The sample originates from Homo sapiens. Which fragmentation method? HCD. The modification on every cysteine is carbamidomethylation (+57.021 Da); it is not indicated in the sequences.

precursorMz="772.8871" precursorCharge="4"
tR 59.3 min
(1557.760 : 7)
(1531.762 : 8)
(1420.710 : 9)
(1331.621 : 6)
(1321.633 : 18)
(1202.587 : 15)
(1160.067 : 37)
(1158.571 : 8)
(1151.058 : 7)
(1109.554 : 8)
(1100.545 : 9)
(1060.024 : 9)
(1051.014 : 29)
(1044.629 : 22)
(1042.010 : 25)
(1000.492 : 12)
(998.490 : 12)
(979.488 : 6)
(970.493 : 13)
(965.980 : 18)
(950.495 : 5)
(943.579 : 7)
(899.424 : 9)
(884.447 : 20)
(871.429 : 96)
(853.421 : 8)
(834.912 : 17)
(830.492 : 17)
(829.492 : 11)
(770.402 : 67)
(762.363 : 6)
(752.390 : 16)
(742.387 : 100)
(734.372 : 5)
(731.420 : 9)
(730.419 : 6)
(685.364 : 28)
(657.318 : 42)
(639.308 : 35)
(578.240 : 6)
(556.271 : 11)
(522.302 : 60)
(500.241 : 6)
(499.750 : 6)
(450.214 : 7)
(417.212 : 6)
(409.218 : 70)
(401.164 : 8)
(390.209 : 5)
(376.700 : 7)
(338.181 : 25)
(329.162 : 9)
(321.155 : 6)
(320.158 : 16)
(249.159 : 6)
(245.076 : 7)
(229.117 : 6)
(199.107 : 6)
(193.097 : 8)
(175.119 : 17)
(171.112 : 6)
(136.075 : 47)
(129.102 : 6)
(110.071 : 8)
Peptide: KDSPQTIPTYTDALHVYSTVEGYIAYR
Match probability: 0.99
Modifications: none | Theoretical neutral mass: 3087.5189 Da | Mass error: +0.1 ppm | Matched intensity: 83% | Cleavages seen: 16 of 26 | Taxon: Homo sapiens | Precursor neutral mass: 3087.519 Da | Order not fixed by the main ion series: K1-Q5, P8-Y10, T11-L14, S18-T19
Identified fragments: [(175.119, "y1"), (338.181, "y2"), (409.218, "y3"), (522.302, "y4"), (685.364, "y5"), (742.387, "y6"), (871.429, "y7"), (970.493, "y8"), (1158.571, "y10"), (1321.633, "y11"), (1420.710, "y12"), (1557.760, "y13"), (979.488, "y17^2"), (1160.067, "y20^2"), (556.271, "b5"), (657.318, "b6"), (329.162, "b6^2"), (770.402, "b7"), (1531.762, "b14"), (834.912, "b15^2"), (884.447, "b16^2"), (965.980, "b17^2"), (1060.024, "b19^2"), (1109.554, "b20^2"), (1202.587, "b22^2"), (321.155, "y2-17"), (853.421, "y7-18"), (1151.058, "y20-18^2"), (639.308, "b6-18"), (320.158, "b6-18^2"), (752.390, "b7-18"), (376.700, "b7-18^2"), (950.495, "b9-18"), (1000.492, "b18-18^2"), (1051.014, "b19-18^2"), (1100.545, "b20-18^2"), (171.112, "int PT-28"), (199.107, "int PT"), (229.117, "int VE"), (578.240, "int PTYTD"), (110.071, "immonium H"), (136.075, "immonium Y")]